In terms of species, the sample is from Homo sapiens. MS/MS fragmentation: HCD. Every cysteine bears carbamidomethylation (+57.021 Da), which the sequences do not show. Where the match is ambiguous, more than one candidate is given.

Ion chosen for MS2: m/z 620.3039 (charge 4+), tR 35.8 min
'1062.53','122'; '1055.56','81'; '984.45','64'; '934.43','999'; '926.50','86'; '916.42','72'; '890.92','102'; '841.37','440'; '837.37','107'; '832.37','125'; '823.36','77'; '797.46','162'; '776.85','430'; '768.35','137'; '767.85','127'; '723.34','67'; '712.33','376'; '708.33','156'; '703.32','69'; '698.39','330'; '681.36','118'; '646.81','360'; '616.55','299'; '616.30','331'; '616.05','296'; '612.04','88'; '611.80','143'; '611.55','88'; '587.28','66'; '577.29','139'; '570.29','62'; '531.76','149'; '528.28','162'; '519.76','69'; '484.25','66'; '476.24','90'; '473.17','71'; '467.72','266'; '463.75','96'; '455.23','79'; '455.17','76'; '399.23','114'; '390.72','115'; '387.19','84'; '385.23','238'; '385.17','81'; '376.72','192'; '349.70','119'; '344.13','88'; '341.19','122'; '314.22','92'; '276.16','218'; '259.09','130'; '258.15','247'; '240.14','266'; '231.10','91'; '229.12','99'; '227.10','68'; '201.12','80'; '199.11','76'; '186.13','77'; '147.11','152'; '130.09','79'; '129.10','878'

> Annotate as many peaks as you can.
147.11 → y1 +K
276.16 → y2 +E
476.24 → y4 +AE
577.29 → y5 +T
708.33 → y6 +M
837.37 → y7 +E
934.43 → y8 +P
467.72 → y8^2+
1062.53 → y9 +K
531.76 → y9^2+
646.81 → y11^2+ +TE
712.33 → y12^2+ +M
776.85 → y13^2+ +E
841.37 → y14^2+ +E
890.92 → y15^2+ +V
186.13 → b2 +KG
314.22 → b3 +K
698.39 → b7
349.70 → b7^2+
797.46 → b8 +V
399.23 → b8^2+
926.50 → b9 +E
463.75 → b9^2+
528.28 → b10^2+ +E
129.10 → y1-H2O
130.09 → y1-NH3
258.15 → y2-H2O
387.19 → y3-H2O
916.42 → y8-H2O
587.28 → y10-H2O^2+
703.32 → y12-H2O^2+
767.85 → y13-H2O^2+
832.37 → y14-H2O^2+
681.36 → b7-NH3
341.19 → b7-NH3^2+
390.72 → b8-NH3^2+
519.76 → b10-NH3^2+
616.05 → precursor-NH3^4+
199.11 → internal PT
201.12 → internal EV-CO
227.10 → internal PE
229.12 → internal EV
231.10 → internal TE
259.09 → internal EE
385.17 → internal PTGE
484.25 → internal EKPE
616.30 → precursor-NH3^4+ M+1
616.55 → precursor-NH3^4+ M+2
768.35 → y13-H2O^2+ M+1

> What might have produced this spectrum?
KGKPTGEVEEMTEKPEMTAEEK
Posterior probability: 99%